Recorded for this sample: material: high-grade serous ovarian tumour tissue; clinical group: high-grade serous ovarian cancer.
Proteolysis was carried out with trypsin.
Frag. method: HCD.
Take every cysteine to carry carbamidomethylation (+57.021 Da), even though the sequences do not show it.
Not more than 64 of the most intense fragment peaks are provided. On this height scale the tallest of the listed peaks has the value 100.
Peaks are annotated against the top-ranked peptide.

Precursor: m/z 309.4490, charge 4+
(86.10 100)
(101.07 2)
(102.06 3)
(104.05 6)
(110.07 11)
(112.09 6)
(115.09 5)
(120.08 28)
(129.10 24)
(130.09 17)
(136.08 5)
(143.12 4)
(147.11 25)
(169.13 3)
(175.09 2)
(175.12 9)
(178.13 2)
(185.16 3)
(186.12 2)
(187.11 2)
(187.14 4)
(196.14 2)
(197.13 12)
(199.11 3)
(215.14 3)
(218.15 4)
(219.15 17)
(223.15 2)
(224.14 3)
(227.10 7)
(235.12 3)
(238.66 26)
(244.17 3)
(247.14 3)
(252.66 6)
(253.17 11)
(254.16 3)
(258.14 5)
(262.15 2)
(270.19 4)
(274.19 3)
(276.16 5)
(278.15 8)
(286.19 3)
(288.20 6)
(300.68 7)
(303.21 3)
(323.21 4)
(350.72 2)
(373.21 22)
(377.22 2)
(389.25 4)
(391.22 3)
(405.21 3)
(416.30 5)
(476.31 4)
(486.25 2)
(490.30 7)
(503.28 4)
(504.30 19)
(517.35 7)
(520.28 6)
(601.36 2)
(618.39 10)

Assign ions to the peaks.
imm L/I at 86.10 | imm H at 110.07 | imm R-NH3 at 112.09 | y1-H2O at 129.10 | y1-NH3 at 130.09 | y1 at 147.11 | b3-H2O^2 at 175.12 | int IT-CO at 187.14 | int IT-H2O at 197.13 | int IT at 215.14 | int PH at 235.12 | b4^2 at 252.66 | b2-NH3 at 253.17 | b2 at 270.19 | y2-NH3 at 286.19 | y2 at 303.21 | b6-H2O^2 at 350.72 | int RPH at 391.22 | y3 at 416.30 | a4 at 476.31 | b4 at 504.30 | y4 at 517.35 | y5-NH3 at 601.36 | y5 at 618.39

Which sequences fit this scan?
- IRPHITTLRK: high, 99%

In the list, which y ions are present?
y1, y2, y3, y4 and y5.

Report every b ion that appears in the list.
b2 and b4.

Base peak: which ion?
The ion at m/z 86.10 is imm L/I, corresponding to the immonium ion of leucine or isoleucine.

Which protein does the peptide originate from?
Pumilio homolog 2 (PUM2, Q8TB72), residues 1024 to 1033.